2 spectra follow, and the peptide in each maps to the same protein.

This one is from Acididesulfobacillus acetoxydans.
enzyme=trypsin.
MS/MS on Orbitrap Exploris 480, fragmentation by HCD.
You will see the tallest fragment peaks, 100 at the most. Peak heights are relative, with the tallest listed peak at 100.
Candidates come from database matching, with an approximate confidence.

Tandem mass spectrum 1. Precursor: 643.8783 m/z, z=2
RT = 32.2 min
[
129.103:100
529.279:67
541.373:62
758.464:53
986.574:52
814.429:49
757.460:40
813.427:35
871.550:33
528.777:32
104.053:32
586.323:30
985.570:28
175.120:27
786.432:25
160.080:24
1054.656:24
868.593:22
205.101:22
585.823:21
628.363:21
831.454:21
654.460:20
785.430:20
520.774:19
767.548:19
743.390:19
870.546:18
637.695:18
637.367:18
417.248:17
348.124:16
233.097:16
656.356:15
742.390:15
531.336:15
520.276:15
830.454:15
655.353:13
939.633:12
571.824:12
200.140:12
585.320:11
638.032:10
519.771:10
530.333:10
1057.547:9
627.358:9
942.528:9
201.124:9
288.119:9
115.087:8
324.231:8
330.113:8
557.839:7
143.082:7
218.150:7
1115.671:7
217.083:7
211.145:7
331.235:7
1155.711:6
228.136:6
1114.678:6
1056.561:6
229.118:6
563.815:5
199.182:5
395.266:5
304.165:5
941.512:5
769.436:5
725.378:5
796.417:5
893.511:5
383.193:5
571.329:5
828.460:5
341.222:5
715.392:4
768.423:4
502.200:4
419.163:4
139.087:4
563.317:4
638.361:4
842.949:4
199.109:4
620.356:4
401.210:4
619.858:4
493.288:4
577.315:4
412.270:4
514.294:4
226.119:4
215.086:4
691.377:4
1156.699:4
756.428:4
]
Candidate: MTDATLIPLIAK (confidence 99%)
Ions assigned: imm. M = 104.053; y1-H2O = 129.103; y2-H2O = 200.140; y2-NH3 = 201.124; a2 = 205.101; b2-H2O = 215.086; y2 = 218.150; b2 = 233.097; b3-H2O = 330.113; y3 = 331.235; b3 = 348.124; b4 = 419.163; b5-H2O = 502.200; y5 = 541.373; y6 = 654.460; y7 = 767.548; y8 = 868.593; y9 = 939.633; y10 = 1054.656; y11 = 1155.711
Probable co-eluting peptide: AAIRNESAKDLLNLLER (3+), giving b2 = 143.082; y1 = 175.120; y2 = 304.165; b4 = 412.270; y3 = 417.248; y4 = 530.333; b6 = 655.353; b7 = 742.390; y6 = 757.460; b8 = 813.427; y7 = 870.546; y8 = 985.570

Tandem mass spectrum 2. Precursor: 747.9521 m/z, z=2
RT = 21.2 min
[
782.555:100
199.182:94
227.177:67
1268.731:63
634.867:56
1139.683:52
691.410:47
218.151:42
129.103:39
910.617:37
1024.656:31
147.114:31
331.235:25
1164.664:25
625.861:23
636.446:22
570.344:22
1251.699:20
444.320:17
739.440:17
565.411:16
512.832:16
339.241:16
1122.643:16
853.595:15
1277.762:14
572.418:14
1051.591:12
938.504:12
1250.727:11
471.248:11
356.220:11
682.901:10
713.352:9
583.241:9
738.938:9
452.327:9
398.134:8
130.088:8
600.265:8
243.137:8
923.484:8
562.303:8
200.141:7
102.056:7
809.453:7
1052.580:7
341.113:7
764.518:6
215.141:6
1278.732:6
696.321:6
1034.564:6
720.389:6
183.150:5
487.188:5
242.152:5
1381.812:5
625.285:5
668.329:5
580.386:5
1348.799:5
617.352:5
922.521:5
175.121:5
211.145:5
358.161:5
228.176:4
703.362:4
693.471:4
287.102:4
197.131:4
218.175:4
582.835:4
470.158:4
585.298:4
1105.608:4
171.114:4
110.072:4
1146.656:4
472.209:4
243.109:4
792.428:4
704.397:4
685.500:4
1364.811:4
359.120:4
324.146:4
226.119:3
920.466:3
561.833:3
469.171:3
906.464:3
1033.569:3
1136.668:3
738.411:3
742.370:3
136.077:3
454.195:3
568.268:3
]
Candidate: ILEDNGAPIKIIAK (confidence 99%)
Ions assigned: imm. E = 102.056; y1-H2O = 129.103; y1-NH3 = 130.088; y1 = 147.114; internal PI-CO = 183.150; a2 = 199.182; y2-H2O = 200.141; internal PI = 211.145; internal LE-CO = 215.141; y2 = 218.151; internal GAP = 226.119; b2 = 227.177; internal NGA = 243.109; internal LE = 243.137; internal DNG = 287.102; y3 = 331.235; internal PIK = 339.241; internal EDN-H2O = 341.113; b3 = 356.220; internal LED = 358.161; internal EDN = 359.120; y4 = 444.320; internal PIKI = 452.327; b4 = 471.248; internal LEDN = 472.209; y10^2 = 512.832; y11-NH3^2 = 561.833; internal PIKII = 565.411; b5-NH3 = 568.268; y11^2 = 570.344; y5 = 572.418; b11^2 = 582.835; b5 = 585.298; b6-NH3 = 625.285; y12-H2O^2 = 625.861; y12^2 = 634.867; internal PIKIIA = 636.446; y13-NH3^2 = 682.901; y6 = 685.500; y13^2 = 691.410; b7-NH3 = 696.321; b7 = 713.352; precursor-NH3^2 = 739.440; y7 = 782.555; y8 = 853.595; b9-NH3 = 906.464; y9 = 910.617; b9 = 923.484; y10 = 1024.656; b10-H2O = 1033.569; b10-NH3 = 1034.564; b10 = 1051.591; a11 = 1136.668; y11 = 1139.683; b11-H2O = 1146.656; b11 = 1164.664; y12-H2O = 1250.727; y12-NH3 = 1251.699; y12 = 1268.731; b12 = 1277.762; b13 = 1348.799; y13 = 1381.812

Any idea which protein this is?
Pyruvate kinase (DEACI_2592, A0A8S0WZE6).

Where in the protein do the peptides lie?
ILEDNGAPIKIIAK (205-218), MTDATLIPLIAK (506-517).

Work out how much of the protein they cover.
The sequence coverage is 26 of 577 residues, equal to 5%.